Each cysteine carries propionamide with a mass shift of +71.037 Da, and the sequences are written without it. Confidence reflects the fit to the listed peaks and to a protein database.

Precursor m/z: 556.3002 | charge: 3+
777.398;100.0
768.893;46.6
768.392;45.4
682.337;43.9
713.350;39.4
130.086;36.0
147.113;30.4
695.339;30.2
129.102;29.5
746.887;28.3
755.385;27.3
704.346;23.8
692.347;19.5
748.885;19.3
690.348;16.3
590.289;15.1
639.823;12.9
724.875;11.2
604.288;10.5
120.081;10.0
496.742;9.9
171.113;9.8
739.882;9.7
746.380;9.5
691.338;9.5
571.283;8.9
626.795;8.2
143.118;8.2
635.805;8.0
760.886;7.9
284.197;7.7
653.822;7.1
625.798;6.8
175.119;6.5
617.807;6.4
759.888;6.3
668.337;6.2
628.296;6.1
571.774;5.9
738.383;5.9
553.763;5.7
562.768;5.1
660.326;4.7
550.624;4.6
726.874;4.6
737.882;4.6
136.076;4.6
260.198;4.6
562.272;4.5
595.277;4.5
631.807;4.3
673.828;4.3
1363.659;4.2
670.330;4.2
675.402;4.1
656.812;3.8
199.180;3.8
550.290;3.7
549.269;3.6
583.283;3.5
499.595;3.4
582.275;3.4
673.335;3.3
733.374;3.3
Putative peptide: LGLIEWLENTVTLK + a potassium ion in place of a proton (+37.956 Da) (site open)
Conf.: 0.90
Species: Homo sapiens | Observed mass: 1665.879 Da
Annotation: [(129.102, "y1-H2O"), (130.086, "y1-NH3"), (143.118, "a2"), (147.113, "y1"), (171.113, "b2"), (260.198, "y2"), (284.197, "b3"), (499.595, "y12 3+"), (550.290, "precursor-H2O 3+"), (550.624, "precursor-NH3 3+"), (562.272, "y9-H2O 2+"), (562.768, "y9-NH3 2+"), (571.283, "y9 2+"), (626.795, "y10-H2O 2+"), (635.805, "y10 2+"), (675.402, "y6"), (692.347, "y11 2+"), (739.882, "y12-H2O 2+"), (748.885, "y12 2+"), (768.392, "y13-H2O 2+"), (768.893, "y13-NH3 2+"), (777.398, "y13 2+")]

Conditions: Taxonomy: Homo sapiens. The sample: material: anti-Flag immunoprecipitate from whole-cell lysate; extract: Flag affinity pull-down, SDS-PAGE gel bands. The protease used was trypsin. How were the spectra acquired? On Q Exactive HF, using HCD.